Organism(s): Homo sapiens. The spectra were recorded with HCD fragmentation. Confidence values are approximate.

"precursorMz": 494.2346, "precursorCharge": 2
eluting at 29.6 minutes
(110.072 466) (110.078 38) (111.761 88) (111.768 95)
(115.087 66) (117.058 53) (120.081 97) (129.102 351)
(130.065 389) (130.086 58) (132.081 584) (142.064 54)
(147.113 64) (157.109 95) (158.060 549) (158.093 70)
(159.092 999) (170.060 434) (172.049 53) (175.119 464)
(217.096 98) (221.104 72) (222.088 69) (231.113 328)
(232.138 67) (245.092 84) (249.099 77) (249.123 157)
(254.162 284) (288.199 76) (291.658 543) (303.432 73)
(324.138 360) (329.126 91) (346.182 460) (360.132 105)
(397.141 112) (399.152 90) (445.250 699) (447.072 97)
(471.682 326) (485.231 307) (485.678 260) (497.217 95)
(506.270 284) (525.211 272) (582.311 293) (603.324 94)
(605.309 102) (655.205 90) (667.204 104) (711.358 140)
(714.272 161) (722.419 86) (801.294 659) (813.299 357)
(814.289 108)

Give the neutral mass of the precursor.
986.455 Da [(m/z − 1.00728) × 2].

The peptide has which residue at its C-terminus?
R, arginine.

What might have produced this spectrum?
  EFEHVNGR (very strong)

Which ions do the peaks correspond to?
* 110.072 = imm. H
* 120.081 = imm. F
* 157.109 = y1-H2O
* 158.093 = y1-NH3
* 175.119 = y1
* 232.138 = y2
* 249.123 = a2
* 291.658 = y5++
* 346.182 = y3
* 445.250 = y4
* 485.231 = p-H2O++
* 525.211 = b4-H2O
* 582.311 = y5
* 711.358 = y6

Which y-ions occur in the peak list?
y1, y2, y3, y4, y5 and y6.